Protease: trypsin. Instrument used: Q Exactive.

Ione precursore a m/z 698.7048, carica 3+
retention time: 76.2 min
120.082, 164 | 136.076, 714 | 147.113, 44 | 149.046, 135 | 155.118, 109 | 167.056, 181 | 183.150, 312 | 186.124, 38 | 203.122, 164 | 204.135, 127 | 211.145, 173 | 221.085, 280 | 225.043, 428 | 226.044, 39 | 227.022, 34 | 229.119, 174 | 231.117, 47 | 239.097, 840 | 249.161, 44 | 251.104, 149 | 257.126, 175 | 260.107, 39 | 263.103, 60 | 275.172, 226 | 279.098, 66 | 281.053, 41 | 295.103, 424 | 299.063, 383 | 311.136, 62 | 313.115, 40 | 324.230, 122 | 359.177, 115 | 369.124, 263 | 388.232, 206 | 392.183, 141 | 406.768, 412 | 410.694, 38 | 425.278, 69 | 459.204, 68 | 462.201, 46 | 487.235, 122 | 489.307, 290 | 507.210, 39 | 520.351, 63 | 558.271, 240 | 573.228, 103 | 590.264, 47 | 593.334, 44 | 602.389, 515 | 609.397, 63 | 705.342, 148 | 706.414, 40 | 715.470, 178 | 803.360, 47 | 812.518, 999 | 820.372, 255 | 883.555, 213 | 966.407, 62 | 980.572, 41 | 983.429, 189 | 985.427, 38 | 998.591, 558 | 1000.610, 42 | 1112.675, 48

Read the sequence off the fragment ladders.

In neutral form, the 3+ precursor at m/z 698.7048 has a mass of 2093.093 Da.

y ladder from the C-terminus, baseline water + proton = 19.018:
y1 147.113: +128.095 = K
y2 204.135: +57.022 = G
y3 275.172: +71.037 = A
y5 489.307: +214.135 = a gap that fits L/I + T (order open)
y6 602.389: +113.082 = L/I
y7 715.470: +113.081 = L/I
y8 812.518: +97.048 = P
y9 883.555: +71.037 = A
y10 998.591: +115.036 = D
Final y -> MH+: 1095.51 = residues not identified by this step

b ladder (N-terminus first), start = proton (1.007):
b2 231.117: +230.110 = a gap that fits E + T, or M + V (order open)
b3 359.177: +128.060 = Q
b4 487.235: +128.058 = Q
b5 558.271: +71.036 = A
b6 705.342: +147.071 = F
b7 820.372: +115.030 = D
b8 983.429: +163.057 = Y

Joining the ladders at b 983.429 and y 998.591: 113.09 = L/I

The steps fix {230.110}QQAFDYLDAPLL{214.135}AGK, where a mass stands for residues that they leave open. L is written for L/I.

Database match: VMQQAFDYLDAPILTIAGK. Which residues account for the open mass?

VM weighs 230.109, for the gap of 230.110.
TI weighs 214.132, for the gap of 214.135.
Total: 2093.087 Da calculated, 2093.093 Da from the precursor.

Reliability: 99%
Fragment ions: 120.082 is immonium F | 136.076 is immonium Y | 147.113 is y1 | 183.150 is int. PI-CO | 186.124 is y2-H2O | 203.122 is a2 | 204.135 is y2 | 211.145 is int. PI | 229.119 is int. LD | 231.117 is b2 | 251.104 is int. DY-CO | 257.126 is int. QQ | 260.107 is int. MQ | 263.103 is int. FD | 275.172 is y3 | 279.098 is int. DY | 324.230 is int. PIL | 359.177 is b3 | 392.183 is int. DYL | 406.768 is y8^2 | 425.278 is int. PILT | 459.204 is int. MQQA | 462.201 is int. QAFD | 487.235 is b4 | 489.307 is y5 | 507.210 is int. DYLD | 558.271 is b5 | 602.389 is y6 | 609.397 is int. PILTIA | 705.342 is b6 | 715.470 is y7 | 812.518 is y8 | 820.372 is b7 | 883.555 is y9 | 966.407 is b8-NH3 | 980.572 is y10-H2O | 983.429 is b8 | 998.591 is y10